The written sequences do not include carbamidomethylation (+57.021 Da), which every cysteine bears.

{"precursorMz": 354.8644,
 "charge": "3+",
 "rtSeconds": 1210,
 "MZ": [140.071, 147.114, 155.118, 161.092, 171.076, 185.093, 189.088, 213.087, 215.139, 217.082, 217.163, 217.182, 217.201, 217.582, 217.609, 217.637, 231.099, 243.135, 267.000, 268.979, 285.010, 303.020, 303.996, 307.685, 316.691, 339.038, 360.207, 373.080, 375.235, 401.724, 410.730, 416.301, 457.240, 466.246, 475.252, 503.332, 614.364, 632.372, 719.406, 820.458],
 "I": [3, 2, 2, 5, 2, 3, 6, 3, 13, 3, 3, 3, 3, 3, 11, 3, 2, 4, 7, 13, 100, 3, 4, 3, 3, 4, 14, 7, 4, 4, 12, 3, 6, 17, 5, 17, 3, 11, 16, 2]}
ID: LETSESLRK, 0.99
Matched intensity: 39%
Bonds covered: 7 of 8
Species: Danio rerio
Neutral mass: 1061.571 Da
Order not fixed by the main ion series: L7-R8
Peak annotations: 147.11 -> y1, 215.14 -> a2, 243.14 -> b2, 307.69 -> y5-H2O++, 316.69 -> y5++, 360.21 -> y6++, 401.72 -> y7-H2O++, 410.73 -> y7++, 416.30 -> y3, 466.25 -> y8-H2O++, 475.25 -> y8++, 503.33 -> y4, 614.36 -> y5-H2O, 632.37 -> y5, 719.41 -> y6, 820.46 -> y7

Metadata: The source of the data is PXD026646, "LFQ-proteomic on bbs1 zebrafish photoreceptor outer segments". The sample was sourced from Danio rerio. Sample details: material: photoreceptor outer segments (retina); genotype: bbs1 knockout; time: adult, 5 months; extract: sucrose gradient enriched outer segments. Enzyme: trypsin. Instrument and fragmentation method: Q Exactive HF, HCD.